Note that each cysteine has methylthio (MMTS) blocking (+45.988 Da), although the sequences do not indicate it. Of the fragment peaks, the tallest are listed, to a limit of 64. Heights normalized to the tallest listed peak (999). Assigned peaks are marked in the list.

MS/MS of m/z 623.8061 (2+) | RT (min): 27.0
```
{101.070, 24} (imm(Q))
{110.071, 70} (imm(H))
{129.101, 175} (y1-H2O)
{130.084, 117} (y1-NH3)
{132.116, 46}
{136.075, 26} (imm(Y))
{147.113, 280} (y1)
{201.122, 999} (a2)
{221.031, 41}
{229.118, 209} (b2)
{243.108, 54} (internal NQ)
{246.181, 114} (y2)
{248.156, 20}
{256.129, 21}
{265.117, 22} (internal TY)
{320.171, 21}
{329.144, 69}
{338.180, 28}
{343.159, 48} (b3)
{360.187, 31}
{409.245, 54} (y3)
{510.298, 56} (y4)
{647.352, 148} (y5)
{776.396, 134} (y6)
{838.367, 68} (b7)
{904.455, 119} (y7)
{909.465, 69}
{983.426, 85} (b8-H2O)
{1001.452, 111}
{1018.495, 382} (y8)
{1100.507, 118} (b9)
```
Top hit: DINQEHTYVK
Estimated confidence: 99%
PTMs: none; Explained intensity: 88%; Backbone bonds with an ion: 8 of 9; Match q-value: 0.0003; Observed mass: 1245.598 Da; Order not shown by the fragments: D1-I2

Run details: Biological source: Paramecium triaurelia. The sample: strain: 51; material: whole cells; time: about 1.5 h before onset of autogamy; extract: anti-FLAG immunoprecipitation. Proteins were digested with trypsin. Data acquired on LTQ Orbitrap Elite.